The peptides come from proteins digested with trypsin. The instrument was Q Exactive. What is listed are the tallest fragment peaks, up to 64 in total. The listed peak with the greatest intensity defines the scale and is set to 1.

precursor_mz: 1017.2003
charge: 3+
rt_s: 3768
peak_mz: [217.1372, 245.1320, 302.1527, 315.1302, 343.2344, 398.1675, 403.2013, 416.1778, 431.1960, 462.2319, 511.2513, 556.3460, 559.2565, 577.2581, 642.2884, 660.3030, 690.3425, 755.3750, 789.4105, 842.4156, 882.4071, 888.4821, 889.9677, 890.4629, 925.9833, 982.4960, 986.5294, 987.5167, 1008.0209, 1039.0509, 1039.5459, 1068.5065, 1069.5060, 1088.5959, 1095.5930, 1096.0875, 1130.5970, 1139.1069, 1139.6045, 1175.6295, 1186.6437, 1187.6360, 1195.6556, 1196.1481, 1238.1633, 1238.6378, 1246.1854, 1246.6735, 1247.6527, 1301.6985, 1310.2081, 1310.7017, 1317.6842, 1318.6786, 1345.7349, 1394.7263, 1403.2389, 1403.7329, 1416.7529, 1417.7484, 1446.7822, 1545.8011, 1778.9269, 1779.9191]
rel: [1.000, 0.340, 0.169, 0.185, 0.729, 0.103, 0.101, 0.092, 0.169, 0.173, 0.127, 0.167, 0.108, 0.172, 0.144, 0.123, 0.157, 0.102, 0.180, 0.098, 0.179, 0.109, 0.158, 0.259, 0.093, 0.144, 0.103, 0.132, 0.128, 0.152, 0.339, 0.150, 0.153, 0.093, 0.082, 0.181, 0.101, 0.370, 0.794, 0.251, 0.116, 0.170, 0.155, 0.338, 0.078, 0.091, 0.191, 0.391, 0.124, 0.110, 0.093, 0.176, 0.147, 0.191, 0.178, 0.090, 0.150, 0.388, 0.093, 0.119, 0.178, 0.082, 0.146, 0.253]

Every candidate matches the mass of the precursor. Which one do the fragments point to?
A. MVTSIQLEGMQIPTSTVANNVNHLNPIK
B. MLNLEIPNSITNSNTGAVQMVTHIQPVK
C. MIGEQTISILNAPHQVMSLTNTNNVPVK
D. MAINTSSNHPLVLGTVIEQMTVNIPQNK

MIGEQTISILNAPHQVMSLTNTNNVPVK, option C.

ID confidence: confident
What each peak is:
y3: 343.23
y5: 556.35
y9: 986.53
y11: 1186.64
y12: 1317.68
y13: 1416.75
y16: 1778.93
y16(2+): 889.97
y19(2+): 1039.05
y20(2+): 1095.59
y21(2+): 1139.11
y22(2+): 1195.66
y23(2+): 1246.19
y24(2+): 1310.21
y26(2+): 1403.24
b2: 245.13
b3: 302.15
b4: 431.20
b5: 559.26
b6: 660.30
y21-17(2+): 1130.60
y24-17(2+): 1301.70
y26-17(2+): 1394.73
b6-18: 642.29
b7-18: 755.38
b8-18: 842.42
a2: 217.14
a4: 403.20
internal GEQ: 315.13
internal GEQT: 416.18
y16(2+) iso1: 890.46
y19(2+) iso1: 1039.55
y20(2+) iso1: 1096.09
y21(2+) iso1: 1139.60
y11 iso1: 1187.64
y22(2+) iso1: 1196.15
y23(2+) iso1: 1246.67
y24(2+) iso1: 1310.70
y12 iso1: 1318.68
y26(2+) iso1: 1403.73
y13 iso1: 1417.75
y16 iso1: 1779.92